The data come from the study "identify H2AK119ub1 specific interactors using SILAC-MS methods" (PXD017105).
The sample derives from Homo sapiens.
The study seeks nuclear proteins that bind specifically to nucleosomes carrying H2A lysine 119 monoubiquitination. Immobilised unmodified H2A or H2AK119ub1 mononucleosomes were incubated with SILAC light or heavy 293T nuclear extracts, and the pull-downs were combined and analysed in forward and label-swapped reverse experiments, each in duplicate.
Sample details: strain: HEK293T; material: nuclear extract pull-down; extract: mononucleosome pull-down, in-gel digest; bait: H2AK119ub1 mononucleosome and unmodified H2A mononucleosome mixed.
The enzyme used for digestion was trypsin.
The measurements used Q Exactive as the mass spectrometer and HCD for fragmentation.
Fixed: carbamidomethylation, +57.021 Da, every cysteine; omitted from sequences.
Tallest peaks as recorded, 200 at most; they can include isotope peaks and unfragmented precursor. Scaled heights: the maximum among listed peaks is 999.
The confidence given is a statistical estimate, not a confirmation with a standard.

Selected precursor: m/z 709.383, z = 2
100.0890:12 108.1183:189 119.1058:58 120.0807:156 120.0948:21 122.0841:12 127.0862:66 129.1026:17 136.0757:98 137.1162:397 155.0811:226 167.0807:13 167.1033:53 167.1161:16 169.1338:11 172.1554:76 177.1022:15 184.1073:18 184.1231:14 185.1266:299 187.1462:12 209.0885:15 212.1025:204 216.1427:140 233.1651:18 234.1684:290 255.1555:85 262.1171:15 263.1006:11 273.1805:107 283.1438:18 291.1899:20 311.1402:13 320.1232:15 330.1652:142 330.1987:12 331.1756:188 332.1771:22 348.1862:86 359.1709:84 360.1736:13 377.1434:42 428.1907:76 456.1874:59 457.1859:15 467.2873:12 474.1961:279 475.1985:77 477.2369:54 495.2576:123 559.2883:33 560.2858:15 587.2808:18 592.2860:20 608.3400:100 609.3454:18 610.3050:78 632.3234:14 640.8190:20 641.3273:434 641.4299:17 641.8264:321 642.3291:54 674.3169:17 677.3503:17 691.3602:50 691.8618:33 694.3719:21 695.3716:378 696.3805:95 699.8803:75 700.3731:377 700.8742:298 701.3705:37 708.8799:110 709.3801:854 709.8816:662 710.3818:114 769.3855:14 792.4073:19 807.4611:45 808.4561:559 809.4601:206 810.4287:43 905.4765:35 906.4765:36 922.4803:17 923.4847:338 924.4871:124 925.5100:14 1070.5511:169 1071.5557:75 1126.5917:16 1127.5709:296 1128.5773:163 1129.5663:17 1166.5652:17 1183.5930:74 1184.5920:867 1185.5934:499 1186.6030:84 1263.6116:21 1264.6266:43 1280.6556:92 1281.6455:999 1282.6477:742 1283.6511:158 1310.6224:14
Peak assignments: 185.1266 -> y1 +R(+10); 348.1862 -> y2 +Y; 495.2576 -> y3 +F; 608.3400 -> y4 +L; 695.3716 -> y5 +S; 808.4561 -> y6 +I; 923.4847 -> y7 +D; 1070.5511 -> y8 +F; 1127.5709 -> y9 +G; 1184.5920 -> y10 +G; 1281.6455 -> y11 +P; 641.3273 -> y11 2+; 234.1684 -> b2 +K(+8)P; 291.1899 -> b3 +G; 610.3050 -> b6 +GFD; 810.4287 -> b8 +IS; 167.1161 -> y1-H2O; 905.4765 -> y7-H2O; 1264.6266 -> y11-NH3; 632.3234 -> y11-H2O 2+; 273.1805 -> b3-H2O; 330.1987 -> b4-H2O; 792.4073 -> b8-H2O; 906.4765 -> b9-NH3; 700.3731 -> p-H2O 2+; 709.3801 -> p 2+; 127.0862 -> internal PG-CO; 155.0811 -> internal PG; 212.1025 -> internal PGG; 262.1171 -> internal GGF; 263.1006 -> internal FD; 283.1438 -> internal FY-CO; 311.1402 -> internal FY; 320.1232 -> internal GFD; 359.1709 -> internal PGGF; 377.1434 -> internal GGFD; 474.1961 -> internal PGGFD; 587.2808 -> internal PGGFDI; 120.0807 -> F immonium; 136.0757 -> Y immonium; 360.1736 -> internal PGGF isotope; 475.1985 -> internal PGGFD isotope; 609.3454 -> y4 isotope; 641.8264 -> y11 2+ isotope; 642.3291 -> y11 2+ 2nd isotope; 696.3805 -> y5 isotope; 700.8742 -> p-H2O 2+ isotope; 701.3705 -> p-H2O 2+ 2nd isotope; 709.8816 -> p 2+ isotope; 710.3818 -> p 2+ 2nd isotope; 809.4601 -> y6 isotope; 924.4871 -> y7 isotope; 1071.5557 -> y8 isotope; 1128.5773 -> y9 isotope; 1185.5934 -> y10 isotope; 1186.6030 -> y10 2nd isotope; 1282.6477 -> y11 isotope; 1283.6511 -> y11 2nd isotope
Hits:
- K(+8)PGGFDISLFYR(+10) (prob. 99%)
Molecular formula: C55[13C]12H98N10[15N]6O17; Calculated mass: 1416.7521 Da; Matched intensity: 82%; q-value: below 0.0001; Source protein: X-ray repair cross-complementing protein 6 (XRCC6, P12956); Location: 207-218; Protein's organism: Homo sapiens; Observed mass: 1416.751 Da; Order not fixed by the main ion series: none